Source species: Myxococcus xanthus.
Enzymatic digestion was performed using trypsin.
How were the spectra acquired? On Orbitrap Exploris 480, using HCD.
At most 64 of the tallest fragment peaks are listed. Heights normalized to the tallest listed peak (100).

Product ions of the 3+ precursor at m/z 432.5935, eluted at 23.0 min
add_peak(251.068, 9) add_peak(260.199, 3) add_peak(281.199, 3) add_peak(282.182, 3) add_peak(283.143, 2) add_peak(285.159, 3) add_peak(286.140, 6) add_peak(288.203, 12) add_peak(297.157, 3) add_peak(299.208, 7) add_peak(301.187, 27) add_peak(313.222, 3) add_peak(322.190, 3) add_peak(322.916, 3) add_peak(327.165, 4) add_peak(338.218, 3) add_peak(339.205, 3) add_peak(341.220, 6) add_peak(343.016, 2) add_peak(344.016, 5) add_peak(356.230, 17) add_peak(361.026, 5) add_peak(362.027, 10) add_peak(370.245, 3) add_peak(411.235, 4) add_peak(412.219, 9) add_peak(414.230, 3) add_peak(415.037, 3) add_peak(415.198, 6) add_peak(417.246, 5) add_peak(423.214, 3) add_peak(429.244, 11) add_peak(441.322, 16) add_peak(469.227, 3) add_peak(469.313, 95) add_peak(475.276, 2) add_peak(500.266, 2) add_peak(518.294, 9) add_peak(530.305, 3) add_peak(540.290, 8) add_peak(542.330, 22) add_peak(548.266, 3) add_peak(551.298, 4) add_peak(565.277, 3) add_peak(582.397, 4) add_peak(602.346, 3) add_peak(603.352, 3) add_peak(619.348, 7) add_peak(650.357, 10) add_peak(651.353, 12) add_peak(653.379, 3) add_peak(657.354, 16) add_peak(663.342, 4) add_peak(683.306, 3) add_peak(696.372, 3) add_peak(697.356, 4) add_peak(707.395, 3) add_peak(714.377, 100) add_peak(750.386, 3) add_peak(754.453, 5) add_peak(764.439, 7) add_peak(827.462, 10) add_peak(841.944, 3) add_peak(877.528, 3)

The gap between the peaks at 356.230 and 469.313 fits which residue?
The spacing comes out at 113.083. That corresponds to leucine or isoleucine (L/I), residue mass 113.084.

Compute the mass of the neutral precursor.
1294.759 Da, from (m/z − 1.00728) × 3.

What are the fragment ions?
y3 301.19, y4 429.24, y5 542.33, y6 657.35, y7 714.38, y8 827.46, y8 2+ 414.23, b3 299.21, b4 356.23, b5 469.31, b6 582.40, b8 754.45, y4-H2O 411.24, y4-NH3 412.22, y7-H2O 696.37, y7-NH3 697.36, b3-H2O 281.20, b3-NH3 282.18, b4-H2O 338.22, b4-NH3 339.21, b11-NH3 2+ 518.29, internal LGD 286.14, internal AVGI 341.22

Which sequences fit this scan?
{"KAVGILGDLQGPK": 0.99}

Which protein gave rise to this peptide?
Pyruvate kinase (BHS09_31665, A0AAE6KVE0), residues 59 to 71; the same sequence is also encoded elsewhere (other genes: 1).

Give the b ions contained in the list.
b3, b4, b5, b6 and b8.

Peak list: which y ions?
y3, y4, y5, y6, y7 and y8.

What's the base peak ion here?
m/z: 714.377 | Ion: y7 | Description: the last 7 residues (GDLQGPK), charge 1+